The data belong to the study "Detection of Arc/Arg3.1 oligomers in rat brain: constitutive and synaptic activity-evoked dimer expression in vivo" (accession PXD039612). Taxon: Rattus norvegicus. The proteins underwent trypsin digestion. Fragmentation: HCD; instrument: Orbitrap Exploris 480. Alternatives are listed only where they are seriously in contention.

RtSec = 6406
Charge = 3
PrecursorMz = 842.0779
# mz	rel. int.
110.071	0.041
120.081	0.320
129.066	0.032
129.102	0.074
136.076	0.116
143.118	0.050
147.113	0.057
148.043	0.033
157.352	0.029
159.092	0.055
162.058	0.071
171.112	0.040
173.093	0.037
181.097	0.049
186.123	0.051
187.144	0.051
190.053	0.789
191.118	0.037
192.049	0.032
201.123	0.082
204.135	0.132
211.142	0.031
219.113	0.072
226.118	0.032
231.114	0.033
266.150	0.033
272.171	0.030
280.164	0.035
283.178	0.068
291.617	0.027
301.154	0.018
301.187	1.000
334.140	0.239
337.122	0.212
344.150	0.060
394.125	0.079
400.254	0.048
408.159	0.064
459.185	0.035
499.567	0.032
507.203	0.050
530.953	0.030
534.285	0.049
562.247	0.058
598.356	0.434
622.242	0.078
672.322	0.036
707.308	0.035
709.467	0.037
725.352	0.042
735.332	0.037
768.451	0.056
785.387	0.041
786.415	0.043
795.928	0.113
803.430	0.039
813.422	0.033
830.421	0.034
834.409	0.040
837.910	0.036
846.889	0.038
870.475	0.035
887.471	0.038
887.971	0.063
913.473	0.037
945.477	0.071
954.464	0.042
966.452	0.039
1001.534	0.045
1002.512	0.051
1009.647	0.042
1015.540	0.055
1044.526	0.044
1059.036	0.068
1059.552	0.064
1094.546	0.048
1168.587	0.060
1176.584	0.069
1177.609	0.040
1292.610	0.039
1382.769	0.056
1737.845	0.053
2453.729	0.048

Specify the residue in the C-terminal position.
Lysine [K].

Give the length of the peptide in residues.
Its length is 22 residues.

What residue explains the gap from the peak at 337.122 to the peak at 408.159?
The gap is 71.037, which matches alanine (A), residue mass 71.037.

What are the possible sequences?
[+42.0106]-M[+15.9949]FADLDYDIEEDKLGIPTVPGK - secure

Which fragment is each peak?
120.081 -> F immonium, 129.102 -> y1-H2O, 136.076 -> Y immonium, 143.118 -> LG-CO internal, 147.113 -> y1, 162.058 -> a1, 171.112 -> LG internal, 186.123 -> y2-H2O, 190.053 -> b1, 191.118 -> FA-CO internal, 201.123 -> TV internal, 204.135 -> y2, 211.142 -> IP internal, 219.113 -> FA internal, 283.178 -> y3-H2O, 301.187 -> y3, 334.140 -> FAD internal, 337.122 -> b2, 394.125 -> DYD internal, 400.254 -> y4, 408.159 -> b3, 459.185 -> b4-CH4SO, 598.356 -> y6, 768.451 -> y8, 887.471 -> y16++, 887.971 -> y16++ M+1, 1001.534 -> y18++, 1009.647 -> y10, 1059.036 -> y19++, 1094.546 -> y20++, 1382.769 -> y13

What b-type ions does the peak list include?
b1, b2 and b3.

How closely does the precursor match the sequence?
The theoretical m/z is 842.0770, which gives an error of +1.1 ppm.

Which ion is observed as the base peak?
The identity of the m/z 301.187 peak is y3: the last 3 residues (PGK), charge 1+.

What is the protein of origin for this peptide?
PRKCA-binding protein (Pick1, Q9EP80), residues 1 to 22.